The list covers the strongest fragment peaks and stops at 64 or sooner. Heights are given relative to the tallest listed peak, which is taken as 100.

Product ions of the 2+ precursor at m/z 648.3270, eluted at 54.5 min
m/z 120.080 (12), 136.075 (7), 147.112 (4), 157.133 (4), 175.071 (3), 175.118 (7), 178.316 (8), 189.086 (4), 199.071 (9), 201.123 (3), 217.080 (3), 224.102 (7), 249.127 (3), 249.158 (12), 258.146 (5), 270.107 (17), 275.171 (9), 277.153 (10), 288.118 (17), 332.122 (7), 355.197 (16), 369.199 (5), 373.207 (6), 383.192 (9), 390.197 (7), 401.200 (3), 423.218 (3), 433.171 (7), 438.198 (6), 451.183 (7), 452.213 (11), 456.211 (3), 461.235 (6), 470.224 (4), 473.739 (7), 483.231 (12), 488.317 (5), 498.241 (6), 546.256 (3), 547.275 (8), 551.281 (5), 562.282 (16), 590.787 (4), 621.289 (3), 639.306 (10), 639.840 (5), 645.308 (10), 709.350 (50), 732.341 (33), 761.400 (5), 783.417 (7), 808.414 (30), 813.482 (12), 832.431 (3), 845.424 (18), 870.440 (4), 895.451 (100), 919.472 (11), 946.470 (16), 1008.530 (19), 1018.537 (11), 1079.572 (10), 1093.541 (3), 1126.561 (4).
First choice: ESAISVFTADQK - 0.99
Explained intensity: 51%
Backbone bonds with an ion: 10 of 11
Neutral mass: 1294.639 Da
Stretches of unproven order: E1-S2
Annotation:
imm F 120.080
y1+ 147.112
a2+ 189.086
b2-H2O+ 199.071
internal-IS 201.123
b2+ 217.080
y2-NH3+ 258.146
b3-H2O+ 270.107
y2+ 275.171
b3+ 288.118
a4+ 373.207
b4-H2O+ 383.192
y3+ 390.197
b4+ 401.200
y4+ 461.235
b5-H2O+ 470.224
y5+ 562.282
y6+ 709.350
y7+ 808.414
y8+ 895.451
y9+ 1008.530
y10+ 1079.572

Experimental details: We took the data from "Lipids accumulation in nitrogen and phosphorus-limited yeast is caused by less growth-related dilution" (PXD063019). Organisms in this study: Yarrowia lipolytica and Rhodotorula toruloides. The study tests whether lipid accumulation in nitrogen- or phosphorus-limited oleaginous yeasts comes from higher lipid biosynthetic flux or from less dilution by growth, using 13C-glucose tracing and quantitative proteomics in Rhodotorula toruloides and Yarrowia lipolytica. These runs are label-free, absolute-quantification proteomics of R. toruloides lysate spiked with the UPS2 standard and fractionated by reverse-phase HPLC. Sample details: strain: IFO0880; material: cells; method: label-free data-dependent acquisition, Orbitrap Fusion Lumos. The proteins underwent trypsin digestion. Fragmented using HCD.